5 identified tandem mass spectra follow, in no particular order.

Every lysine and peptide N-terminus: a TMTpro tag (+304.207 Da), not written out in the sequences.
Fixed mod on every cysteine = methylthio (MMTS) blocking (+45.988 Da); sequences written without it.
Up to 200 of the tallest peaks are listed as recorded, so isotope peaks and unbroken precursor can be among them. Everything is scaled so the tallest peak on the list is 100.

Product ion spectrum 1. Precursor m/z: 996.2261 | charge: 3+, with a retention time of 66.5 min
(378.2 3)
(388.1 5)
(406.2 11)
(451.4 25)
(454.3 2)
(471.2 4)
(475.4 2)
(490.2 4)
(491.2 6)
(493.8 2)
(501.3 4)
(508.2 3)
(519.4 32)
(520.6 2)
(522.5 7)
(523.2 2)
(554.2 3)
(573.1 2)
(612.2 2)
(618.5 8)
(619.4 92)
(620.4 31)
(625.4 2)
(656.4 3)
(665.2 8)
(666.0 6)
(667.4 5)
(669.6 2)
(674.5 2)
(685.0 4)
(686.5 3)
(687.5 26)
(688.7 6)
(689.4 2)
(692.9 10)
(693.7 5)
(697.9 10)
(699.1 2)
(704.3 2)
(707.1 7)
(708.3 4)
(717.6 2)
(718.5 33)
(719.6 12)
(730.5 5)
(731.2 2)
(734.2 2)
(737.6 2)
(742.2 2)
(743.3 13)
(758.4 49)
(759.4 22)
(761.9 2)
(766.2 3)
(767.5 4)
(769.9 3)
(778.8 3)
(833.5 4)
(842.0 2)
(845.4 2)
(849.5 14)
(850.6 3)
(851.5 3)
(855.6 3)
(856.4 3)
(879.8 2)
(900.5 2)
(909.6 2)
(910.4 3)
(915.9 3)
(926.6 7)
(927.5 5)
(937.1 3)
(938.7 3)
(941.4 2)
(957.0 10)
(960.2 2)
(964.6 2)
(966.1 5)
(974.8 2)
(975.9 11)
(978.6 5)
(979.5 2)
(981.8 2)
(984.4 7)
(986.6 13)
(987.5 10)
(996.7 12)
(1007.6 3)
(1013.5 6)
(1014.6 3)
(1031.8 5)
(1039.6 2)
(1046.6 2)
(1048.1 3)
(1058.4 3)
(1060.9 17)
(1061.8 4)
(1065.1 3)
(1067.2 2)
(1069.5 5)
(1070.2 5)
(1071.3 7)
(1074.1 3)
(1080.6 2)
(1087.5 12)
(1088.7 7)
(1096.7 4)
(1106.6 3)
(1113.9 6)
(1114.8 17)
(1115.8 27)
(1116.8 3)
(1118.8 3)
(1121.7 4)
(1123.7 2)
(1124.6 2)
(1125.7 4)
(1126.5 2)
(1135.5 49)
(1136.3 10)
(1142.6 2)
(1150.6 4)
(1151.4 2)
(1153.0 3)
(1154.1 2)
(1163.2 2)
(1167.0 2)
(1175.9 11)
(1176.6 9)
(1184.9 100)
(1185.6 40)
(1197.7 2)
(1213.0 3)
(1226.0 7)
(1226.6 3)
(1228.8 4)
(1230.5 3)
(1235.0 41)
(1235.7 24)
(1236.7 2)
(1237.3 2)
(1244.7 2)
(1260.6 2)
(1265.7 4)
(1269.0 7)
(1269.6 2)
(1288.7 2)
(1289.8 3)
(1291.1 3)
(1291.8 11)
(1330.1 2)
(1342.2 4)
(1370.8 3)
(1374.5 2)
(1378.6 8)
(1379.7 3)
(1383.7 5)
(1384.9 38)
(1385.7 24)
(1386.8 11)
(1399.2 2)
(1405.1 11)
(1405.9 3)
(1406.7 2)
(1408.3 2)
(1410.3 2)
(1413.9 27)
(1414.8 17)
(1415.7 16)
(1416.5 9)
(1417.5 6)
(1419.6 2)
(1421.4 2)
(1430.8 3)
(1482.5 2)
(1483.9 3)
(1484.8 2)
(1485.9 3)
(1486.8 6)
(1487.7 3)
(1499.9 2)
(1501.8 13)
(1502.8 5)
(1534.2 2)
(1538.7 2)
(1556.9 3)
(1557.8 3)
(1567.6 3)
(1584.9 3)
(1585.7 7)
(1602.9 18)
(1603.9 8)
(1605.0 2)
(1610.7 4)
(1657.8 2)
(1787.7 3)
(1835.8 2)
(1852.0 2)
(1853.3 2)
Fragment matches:
y1 +K 451.4
y3 +PA 619.4
y4 +V 718.5
y5 +M 849.5
y6 +H 986.6
y7 +T 1087.5
y10 +PSL 1384.9
y10^2 692.9
y11 +T 1485.9
y12 +A 1556.9
y15^2 +NTT 937.1
y20^2 1150.6
y21^2 +A 1185.6
y22^2 +P 1235.0
b1 +T 406.2
b2 +L 519.4
b4 +PA 687.5
b5 +A 758.4
b6 +P 855.6
b7 +A 926.6
b10 +STN 1228.8
b12 +TT 1430.8
b13 +A 1501.8
b14 +T 1602.9
b20^2 1135.5
b21^2 +V 1184.9
b2-H2O 501.3
b21-H2O^2 1175.9
b2 13C 520.6
y3 13C 620.4
b4 13C 688.7
y4 13C 719.6
b5 13C 759.4
b7 13C 927.5
y7 13C 1088.7
y10 13C 1385.7
b13 13C 1502.8
y12 13C 1557.8
b14 13C 1603.9
Match: TLPAAPASTNTTATPSLTHMVPAK (prob. 0.99)
Modifications: only the fixed ones
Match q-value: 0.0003
Source protein: Phosphatase and actin regulator 4 (PHACTR4, Q8IZ21)
Measured neutral mass: 2985.656 Da

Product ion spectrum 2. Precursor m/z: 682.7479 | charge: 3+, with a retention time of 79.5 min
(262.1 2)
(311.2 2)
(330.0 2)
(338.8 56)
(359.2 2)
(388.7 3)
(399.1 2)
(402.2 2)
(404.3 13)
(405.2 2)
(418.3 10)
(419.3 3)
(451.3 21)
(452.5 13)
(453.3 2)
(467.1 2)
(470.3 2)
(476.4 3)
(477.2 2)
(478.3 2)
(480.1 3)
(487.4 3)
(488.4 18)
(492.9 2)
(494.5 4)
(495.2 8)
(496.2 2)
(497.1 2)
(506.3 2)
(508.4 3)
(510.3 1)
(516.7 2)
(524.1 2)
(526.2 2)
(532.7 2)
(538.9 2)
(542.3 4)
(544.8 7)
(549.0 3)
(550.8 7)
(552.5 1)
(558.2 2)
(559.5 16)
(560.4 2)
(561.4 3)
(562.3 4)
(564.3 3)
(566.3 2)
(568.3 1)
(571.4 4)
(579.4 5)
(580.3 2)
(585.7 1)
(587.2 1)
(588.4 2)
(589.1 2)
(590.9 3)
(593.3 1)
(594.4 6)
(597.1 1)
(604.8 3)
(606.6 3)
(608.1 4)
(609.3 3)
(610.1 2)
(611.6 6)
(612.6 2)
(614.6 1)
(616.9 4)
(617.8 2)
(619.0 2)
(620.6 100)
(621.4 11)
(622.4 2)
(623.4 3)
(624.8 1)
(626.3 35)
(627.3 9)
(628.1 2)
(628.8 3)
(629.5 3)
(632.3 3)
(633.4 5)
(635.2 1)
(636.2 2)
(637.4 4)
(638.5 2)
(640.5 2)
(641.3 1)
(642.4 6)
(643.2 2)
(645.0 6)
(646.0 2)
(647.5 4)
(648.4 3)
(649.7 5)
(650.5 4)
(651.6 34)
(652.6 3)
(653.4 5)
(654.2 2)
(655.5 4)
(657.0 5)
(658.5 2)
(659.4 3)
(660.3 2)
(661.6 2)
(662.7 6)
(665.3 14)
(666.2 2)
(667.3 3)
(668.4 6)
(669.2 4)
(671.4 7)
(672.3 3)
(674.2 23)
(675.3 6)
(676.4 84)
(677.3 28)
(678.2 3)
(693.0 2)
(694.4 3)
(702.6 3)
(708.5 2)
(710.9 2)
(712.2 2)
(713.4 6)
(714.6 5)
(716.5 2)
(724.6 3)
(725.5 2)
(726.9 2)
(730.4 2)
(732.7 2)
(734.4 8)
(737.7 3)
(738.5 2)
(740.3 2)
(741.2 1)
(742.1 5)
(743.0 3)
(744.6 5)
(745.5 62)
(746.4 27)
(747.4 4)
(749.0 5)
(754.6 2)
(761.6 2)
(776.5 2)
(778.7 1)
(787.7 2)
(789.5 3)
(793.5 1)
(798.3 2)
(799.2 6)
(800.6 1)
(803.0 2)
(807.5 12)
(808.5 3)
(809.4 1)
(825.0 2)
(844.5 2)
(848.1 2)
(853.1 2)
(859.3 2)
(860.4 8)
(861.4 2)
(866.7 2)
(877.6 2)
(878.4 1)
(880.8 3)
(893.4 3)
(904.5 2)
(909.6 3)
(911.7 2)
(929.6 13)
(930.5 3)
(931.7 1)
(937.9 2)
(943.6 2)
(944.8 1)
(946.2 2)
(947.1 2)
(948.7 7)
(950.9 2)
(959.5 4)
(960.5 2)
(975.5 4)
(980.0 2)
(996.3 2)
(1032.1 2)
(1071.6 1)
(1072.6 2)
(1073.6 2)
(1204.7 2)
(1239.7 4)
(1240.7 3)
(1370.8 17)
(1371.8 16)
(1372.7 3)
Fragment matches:
y1 +K 451.3
y2 +Q 579.4
y3 +P 676.4
y3^2 338.8
y4 +M 807.5
y4^2 404.3
y7^2 +PNV 559.5
y9^2 +PS 651.6
b1 +I 418.3
b3 +TI 632.3
b4 +I 745.5
b6 +PS 929.6
b9 +PNV 1239.7
b9^2 620.6
b10 +M 1370.8
b11^2 +P 734.4
b1 13C 419.3
y2 13C 580.3
y3 13C 677.3
b4 13C 746.4
y4 13C 808.5
b6 13C 930.5
b9 13C 1240.7
b10 13C 1371.8
Match: ITIIPSPNVMPQK (prob. 0.99)
Modifications: only the fixed ones
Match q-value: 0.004
Source protein: Filamin-A-interacting protein 1 (FILIP1, Q7Z7B0)
Measured neutral mass: 2045.222 Da

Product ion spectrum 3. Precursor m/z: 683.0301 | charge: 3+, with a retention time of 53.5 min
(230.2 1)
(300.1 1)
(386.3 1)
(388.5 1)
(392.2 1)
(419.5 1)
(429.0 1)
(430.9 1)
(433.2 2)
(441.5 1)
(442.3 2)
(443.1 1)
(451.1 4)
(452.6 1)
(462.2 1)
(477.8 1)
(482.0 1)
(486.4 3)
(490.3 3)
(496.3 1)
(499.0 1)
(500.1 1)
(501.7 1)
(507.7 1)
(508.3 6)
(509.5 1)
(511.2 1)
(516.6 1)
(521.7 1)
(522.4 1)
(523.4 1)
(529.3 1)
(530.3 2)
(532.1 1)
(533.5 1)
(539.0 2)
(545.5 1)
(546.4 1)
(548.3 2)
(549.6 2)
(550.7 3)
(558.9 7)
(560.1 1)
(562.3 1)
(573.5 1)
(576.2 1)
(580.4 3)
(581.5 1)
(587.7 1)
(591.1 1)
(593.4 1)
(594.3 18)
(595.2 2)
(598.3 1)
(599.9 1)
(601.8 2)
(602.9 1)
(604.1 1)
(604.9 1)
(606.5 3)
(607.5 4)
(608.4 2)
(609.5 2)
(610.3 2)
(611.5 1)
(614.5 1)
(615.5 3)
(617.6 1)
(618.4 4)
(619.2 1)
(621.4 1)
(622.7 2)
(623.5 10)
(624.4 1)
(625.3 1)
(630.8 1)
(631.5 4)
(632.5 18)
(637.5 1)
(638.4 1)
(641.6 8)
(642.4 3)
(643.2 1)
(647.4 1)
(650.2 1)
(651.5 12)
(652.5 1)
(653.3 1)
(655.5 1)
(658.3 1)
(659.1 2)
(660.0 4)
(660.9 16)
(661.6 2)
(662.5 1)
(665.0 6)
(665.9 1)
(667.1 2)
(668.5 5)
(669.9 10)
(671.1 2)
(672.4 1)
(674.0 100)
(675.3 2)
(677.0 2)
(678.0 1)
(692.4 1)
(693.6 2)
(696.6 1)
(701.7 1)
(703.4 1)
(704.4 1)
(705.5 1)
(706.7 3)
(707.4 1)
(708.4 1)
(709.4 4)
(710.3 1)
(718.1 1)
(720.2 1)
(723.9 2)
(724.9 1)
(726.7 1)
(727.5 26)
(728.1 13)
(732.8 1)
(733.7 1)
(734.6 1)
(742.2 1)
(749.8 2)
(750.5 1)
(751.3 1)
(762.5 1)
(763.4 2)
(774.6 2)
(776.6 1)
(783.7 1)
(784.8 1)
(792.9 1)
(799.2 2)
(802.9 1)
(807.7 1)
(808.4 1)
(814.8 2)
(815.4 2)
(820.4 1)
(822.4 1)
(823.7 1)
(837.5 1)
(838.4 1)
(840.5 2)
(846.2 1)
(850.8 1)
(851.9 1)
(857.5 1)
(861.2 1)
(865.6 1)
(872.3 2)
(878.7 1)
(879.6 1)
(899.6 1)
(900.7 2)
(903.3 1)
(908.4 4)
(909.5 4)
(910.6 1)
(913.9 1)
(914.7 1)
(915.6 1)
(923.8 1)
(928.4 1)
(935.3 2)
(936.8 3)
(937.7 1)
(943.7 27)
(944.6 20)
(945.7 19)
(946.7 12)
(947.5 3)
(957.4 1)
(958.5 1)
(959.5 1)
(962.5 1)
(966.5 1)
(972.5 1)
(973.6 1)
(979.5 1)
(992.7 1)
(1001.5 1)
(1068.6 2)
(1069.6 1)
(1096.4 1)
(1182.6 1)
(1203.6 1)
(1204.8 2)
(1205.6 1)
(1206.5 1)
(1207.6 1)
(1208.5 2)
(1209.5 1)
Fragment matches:
y2 +EK 580.4
y3 +L 693.6
y4 +F 840.5
y5^2 +M 486.4
y8^2 +RNP 669.9
y9^2 +D 727.5
b3 +SSD 594.3
b4 +D 709.4
b6^2 +RN 490.3
b7^2 +P 539.0
y3-H2O 675.3
y8-H2O^2 660.9
y2 13C 581.5
b3 13C 595.2
b4 13C 710.3
Match: SSDDRNPMFLEK (prob. 0.99)
Modifications: only the fixed ones
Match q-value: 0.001
Source protein: G protein-regulated inducer of neurite outgrowth 1 (GPRIN1, Q7Z2K8)
Measured neutral mass: 2046.068 Da

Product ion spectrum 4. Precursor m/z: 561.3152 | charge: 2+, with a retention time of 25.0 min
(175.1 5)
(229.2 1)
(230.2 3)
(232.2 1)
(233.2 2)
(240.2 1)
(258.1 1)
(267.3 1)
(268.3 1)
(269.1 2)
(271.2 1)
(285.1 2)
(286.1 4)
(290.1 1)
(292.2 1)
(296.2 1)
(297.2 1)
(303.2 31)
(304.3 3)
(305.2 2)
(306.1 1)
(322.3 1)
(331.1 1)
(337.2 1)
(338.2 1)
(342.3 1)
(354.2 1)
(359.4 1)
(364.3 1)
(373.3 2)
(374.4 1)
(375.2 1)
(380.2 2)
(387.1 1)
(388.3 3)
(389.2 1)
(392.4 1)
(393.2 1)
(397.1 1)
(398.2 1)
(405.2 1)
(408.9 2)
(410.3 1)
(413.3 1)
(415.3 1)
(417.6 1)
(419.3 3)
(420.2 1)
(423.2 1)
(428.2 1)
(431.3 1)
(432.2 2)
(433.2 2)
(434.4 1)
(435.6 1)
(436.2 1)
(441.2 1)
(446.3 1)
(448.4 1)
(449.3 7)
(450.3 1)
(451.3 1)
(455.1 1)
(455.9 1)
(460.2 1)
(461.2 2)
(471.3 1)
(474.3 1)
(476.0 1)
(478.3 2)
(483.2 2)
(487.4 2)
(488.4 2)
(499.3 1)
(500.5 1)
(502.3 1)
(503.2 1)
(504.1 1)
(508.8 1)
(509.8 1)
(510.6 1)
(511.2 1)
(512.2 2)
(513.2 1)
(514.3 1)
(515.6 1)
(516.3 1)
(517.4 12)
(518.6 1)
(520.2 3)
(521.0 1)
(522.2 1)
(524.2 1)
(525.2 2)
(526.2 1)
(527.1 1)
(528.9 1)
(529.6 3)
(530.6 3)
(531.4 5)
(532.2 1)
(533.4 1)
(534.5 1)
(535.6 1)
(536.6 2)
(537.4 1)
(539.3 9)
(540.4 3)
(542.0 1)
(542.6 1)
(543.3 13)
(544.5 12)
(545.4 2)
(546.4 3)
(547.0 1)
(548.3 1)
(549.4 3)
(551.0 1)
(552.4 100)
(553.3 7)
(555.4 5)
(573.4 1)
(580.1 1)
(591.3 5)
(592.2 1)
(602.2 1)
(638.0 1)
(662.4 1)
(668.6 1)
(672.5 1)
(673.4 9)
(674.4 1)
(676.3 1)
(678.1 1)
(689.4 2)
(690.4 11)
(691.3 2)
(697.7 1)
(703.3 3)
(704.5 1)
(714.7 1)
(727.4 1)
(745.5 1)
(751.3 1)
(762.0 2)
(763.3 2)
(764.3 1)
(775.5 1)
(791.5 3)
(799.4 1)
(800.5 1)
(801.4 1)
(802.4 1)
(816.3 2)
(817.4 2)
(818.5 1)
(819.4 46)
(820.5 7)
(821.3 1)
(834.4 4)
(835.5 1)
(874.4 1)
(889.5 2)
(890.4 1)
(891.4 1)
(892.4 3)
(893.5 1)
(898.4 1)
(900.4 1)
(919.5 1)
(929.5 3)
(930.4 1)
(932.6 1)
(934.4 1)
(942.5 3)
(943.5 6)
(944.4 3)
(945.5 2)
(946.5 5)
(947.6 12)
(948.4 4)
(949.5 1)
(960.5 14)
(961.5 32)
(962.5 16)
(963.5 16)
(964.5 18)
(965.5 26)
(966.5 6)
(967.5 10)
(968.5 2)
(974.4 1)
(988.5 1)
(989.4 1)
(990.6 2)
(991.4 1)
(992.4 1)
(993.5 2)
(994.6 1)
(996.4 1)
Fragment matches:
y1 +R 175.1
y2 +Q 303.2
y4 +VE 531.4
y6 +TA 703.3
b1 +N 419.3
b2 +T 520.2
b3 +A 591.3
b4 +V 690.4
b5 +E 819.4
b6 +Q 947.6
y2-NH3 286.1
b4-NH3 673.4
b6-H2O 929.5
a5 791.5
precursor-H2O^2 552.4
y4 13C 532.2
b3 13C 592.2
b4-NH3 13C 674.4
b4 13C 691.3
y6 13C 704.5
b5 13C 820.5
b6-H2O 13C 930.4
b6 13C 948.4
Match: NTAVEQR (prob. 0.99)
Modifications: only the fixed ones
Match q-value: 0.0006
Source protein: Supervillin (SVIL, O95425)
Measured neutral mass: 1120.616 Da

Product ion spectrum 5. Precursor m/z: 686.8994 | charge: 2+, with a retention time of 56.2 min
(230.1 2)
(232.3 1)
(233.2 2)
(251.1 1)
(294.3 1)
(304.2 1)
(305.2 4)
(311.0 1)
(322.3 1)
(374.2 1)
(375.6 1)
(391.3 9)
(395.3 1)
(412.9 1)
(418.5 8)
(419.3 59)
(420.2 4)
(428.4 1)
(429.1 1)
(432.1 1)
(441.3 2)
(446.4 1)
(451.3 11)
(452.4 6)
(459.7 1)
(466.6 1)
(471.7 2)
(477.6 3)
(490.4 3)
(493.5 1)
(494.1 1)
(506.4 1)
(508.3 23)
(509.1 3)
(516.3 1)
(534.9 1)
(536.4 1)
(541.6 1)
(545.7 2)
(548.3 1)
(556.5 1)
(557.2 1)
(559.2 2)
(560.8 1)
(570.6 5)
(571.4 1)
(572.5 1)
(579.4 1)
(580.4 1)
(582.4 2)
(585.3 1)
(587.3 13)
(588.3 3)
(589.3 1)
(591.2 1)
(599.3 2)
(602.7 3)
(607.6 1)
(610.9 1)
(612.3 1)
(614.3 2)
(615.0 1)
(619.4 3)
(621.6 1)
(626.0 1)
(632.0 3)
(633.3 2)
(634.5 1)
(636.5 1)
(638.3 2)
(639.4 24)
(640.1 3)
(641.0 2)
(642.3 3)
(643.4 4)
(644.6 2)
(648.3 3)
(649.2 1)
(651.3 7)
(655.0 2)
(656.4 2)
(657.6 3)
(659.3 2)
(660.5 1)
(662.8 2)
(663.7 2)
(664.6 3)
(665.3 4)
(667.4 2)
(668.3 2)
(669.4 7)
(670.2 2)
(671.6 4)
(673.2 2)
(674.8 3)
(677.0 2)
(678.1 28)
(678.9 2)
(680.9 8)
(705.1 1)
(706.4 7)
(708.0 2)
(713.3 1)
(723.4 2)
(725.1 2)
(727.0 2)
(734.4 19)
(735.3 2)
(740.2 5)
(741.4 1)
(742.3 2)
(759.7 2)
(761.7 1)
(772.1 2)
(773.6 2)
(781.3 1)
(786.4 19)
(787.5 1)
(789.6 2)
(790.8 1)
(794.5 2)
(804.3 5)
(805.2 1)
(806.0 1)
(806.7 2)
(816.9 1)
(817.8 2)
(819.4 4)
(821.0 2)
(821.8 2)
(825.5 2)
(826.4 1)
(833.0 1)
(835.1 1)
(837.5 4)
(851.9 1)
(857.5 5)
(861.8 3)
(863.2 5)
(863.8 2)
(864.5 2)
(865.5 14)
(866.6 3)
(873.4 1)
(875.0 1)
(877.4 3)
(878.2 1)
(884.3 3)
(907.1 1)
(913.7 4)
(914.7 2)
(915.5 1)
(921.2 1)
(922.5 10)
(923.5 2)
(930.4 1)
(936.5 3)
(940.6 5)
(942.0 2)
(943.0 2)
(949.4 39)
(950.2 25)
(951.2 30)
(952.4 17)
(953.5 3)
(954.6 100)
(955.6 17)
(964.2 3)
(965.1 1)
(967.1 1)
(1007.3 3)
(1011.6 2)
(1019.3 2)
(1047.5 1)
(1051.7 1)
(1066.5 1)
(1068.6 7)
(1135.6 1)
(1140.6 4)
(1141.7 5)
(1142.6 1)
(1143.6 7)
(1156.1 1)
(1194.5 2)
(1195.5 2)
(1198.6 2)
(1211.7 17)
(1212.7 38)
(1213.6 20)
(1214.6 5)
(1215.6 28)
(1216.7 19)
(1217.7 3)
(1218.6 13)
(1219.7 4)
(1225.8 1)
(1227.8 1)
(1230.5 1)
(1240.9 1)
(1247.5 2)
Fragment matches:
y1 +K 451.3
y2 +G 508.3
y3 +M 639.4
y4 +F 786.4
y5 +A 857.5
y6 +P 954.6
b1 +N 419.3
b3 +PA 587.3
b4 +F 734.4
b5 +M 865.5
b6 +G 922.5
a1 391.3
a4 706.4
a5 837.5
precursor-H2O^2 678.1
b1 13C 420.2
y2 13C 509.1
b3 13C 588.3
b4 13C 735.3
y4 13C 787.5
b5 13C 866.6
b6 13C 923.5
y6 13C 955.6
Match: NPAFMGK (prob. 0.99)
Modifications: only the fixed ones
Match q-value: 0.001
Source protein: Threonylcarbamoyladenosine tRNA methylthiotransferase (CDKAL1, Q5VV42)
Measured neutral mass: 1371.784 Da

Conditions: Taxonomy: Homo sapiens. Sample details: strain: neuroblastoma cell line expressing inducible ALK-BirA*; material: cells; extract: streptavidin pull-down of biotinylated proteins. For digestion, trypsin was used. The instrument in this experiment was Orbitrap Fusion Lumos; ions were fragmented by CID. Fragment m/z values are accurate only to about 0.5.